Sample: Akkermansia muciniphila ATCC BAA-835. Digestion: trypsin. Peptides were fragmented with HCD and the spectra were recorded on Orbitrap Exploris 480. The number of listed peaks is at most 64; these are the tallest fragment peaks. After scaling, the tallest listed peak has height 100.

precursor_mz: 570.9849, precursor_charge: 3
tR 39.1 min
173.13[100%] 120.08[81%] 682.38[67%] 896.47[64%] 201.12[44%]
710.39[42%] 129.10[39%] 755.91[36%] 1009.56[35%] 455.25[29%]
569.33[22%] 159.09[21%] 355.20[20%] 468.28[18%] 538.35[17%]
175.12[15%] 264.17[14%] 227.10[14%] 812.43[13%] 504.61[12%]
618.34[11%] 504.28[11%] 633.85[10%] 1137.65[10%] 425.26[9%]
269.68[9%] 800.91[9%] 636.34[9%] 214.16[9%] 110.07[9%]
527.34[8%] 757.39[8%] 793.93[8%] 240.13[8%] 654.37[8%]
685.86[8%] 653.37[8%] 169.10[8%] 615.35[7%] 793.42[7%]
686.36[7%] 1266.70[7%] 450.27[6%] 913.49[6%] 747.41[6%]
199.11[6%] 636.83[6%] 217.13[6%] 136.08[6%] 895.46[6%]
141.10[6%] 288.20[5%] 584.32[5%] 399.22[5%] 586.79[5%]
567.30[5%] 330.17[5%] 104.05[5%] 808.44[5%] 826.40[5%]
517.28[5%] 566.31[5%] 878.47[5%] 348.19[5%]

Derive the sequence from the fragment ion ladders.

Given a precursor m/z of 570.9849 and a charge of 3+, the neutral mass equals 1709.933 Da.

y ladder as read from the C-terminus, with water plus a proton (19.018) as the base:
y1 175.12: +156.10 = R
y2 288.20: +113.08 = L/I
y3 425.26: +137.06 = H
y4 538.35: +113.09 = L/I
y5 653.37: +115.02 = D
y6 710.39: +57.02 = G
y7 896.47: +186.08 = W
y8 1009.56: +113.09 = L/I
y9 1137.65: +128.09 = K
y10 1266.70: +129.05 = E
Difference between MH+ and the last y ion: 444.24 = a gap, not read here

b series read N-terminus first; origin at a proton (1.007):
b2 201.12: +200.11 = possibly L/I + S, or T + V (order not shown)
b3 348.19: +147.07 = F

The complement of y 1266.70 lies 97.06 from b 348.19: P

Together the steps give [gap 200.11]FPEKLWGDLHLR, with each open stretch written as its mass. Read L as L or I.

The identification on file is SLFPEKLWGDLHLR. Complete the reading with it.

SL accounts for the 200.11 gap (calc. 200.116).
The peptide's calculated mass is 1709.925 Da.

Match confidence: 0.99
Ion assignments: y1 (175.12) | y2 (288.20) | y3 (425.26) | y4 (538.35) | y4(2+) (269.68) | y5 (653.37) | y6 (710.39) | y7 (896.47) | y8 (1009.56) | y9 (1137.65) | y9(2+) (569.33) | y10 (1266.70) | y10(2+) (633.85) | y11(2+) (682.38) | y11(3+) (455.25) | y12(2+) (755.91) | y12(3+) (504.28) | b2 (201.12) | b3 (348.19) | y7-H2O (878.47) | a2 (173.13) | internal PE-CO (199.11) | internal PE (227.10) | internal PEK (355.20) | internal PEKL (468.28) | imm H (110.07) | imm F (120.08) | imm W (159.09) | y12(3+)+i (504.61)